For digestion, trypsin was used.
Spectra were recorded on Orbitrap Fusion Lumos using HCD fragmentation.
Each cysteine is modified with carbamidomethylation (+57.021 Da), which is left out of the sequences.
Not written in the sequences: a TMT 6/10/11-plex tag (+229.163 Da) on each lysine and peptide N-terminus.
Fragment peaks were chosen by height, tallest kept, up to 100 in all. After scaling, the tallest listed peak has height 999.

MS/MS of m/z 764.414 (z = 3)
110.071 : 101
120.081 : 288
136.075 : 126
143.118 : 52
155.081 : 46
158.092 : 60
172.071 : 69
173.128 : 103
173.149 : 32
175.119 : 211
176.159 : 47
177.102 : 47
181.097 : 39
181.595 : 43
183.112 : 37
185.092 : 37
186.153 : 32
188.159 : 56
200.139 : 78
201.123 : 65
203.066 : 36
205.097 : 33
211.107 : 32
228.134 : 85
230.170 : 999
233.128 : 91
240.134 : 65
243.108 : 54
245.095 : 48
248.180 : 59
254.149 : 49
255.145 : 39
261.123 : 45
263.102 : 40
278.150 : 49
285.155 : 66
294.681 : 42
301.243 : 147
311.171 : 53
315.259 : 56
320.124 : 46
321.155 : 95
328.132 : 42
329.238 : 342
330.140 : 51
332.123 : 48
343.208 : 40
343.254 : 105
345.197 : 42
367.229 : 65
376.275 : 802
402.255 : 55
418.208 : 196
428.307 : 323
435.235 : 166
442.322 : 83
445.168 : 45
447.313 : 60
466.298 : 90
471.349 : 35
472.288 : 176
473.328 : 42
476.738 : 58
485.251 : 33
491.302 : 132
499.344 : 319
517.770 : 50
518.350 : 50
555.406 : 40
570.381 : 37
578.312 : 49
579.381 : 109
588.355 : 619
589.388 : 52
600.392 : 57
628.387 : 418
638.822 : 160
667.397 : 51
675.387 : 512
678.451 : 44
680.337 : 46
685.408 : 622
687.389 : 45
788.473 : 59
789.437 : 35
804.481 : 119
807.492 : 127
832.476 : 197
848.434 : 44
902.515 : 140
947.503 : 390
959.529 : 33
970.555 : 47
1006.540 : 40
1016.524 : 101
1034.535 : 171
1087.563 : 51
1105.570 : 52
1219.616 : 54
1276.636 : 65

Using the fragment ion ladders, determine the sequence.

Neutral mass 2290.220 Da (precursor m/z 764.414, 3+).

y series, C-terminal end first, starting from the mass of water plus a proton (19.018):
y1 376.275: +357.257 = K(+229.16)
y2 491.302: +115.027 = D
y3 588.355: +97.053 = P
y4 675.387: +87.032 = S
y5 788.473: +113.086 = L/I
y6 902.515: +114.042 = N
Spacing between the final y ion and MH+: 1388.71 = a gap, left open

b ions: N-terminus first, starting mass one proton (1.007):
b1 329.238: +328.231 = V with the terminal +229.16
b2 428.307: +99.069 = V
b3 499.344: +71.037 = A
b4 628.387: +129.043 = E
b5 685.408: +57.021 = G
b6 832.476: +147.068 = F
b7 947.503: +115.027 = D
b8 1034.535: +87.032 = S
b9 1105.570: +71.035 = A
b10 1219.616: +114.046 = N
b11 1276.636: +57.020 = G

Between the cleavages of b 1276.636 and y 902.515, by the precursor mass: 113.08 = L/I

So the match is VVAEGFDSANGINISPDK, and its mass works out to 2290.221 Da. Note that the steps do not separate L from I.

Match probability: 99%
Peak annotations: y_1 376.275, y_2 491.302, y_3 588.355, y_3^2+ 294.681, y_4 675.387, y_5 788.473, y_6 902.515, b_1 329.238, b_2 428.307, b_3 499.344, b_4 628.387, b_5 685.408, b_6 832.476, b_7 947.503, b_8 1034.535, b_9 1105.570, b_10 1219.616, b_11 1276.636, b_5-H2O 667.397, b_8-H2O 1016.524, b_9-H2O 1087.563, a_1 301.243, a_3 471.349, a_4 600.392, a_6 804.481, a_8 1006.540, internal NG 172.071, internal IS-CO 173.128, internal GF-CO 177.102, internal IS-H2O 183.112, internal SP 185.092, internal IN-CO 200.139, internal IS 201.123, internal DS 203.066, internal GF 205.097, internal IN 228.134, internal ANG 243.108, internal FD 263.102, internal NGI 285.155, internal GFD 320.124, internal SANG 330.140, Imm-F 120.081, whole tag 230.170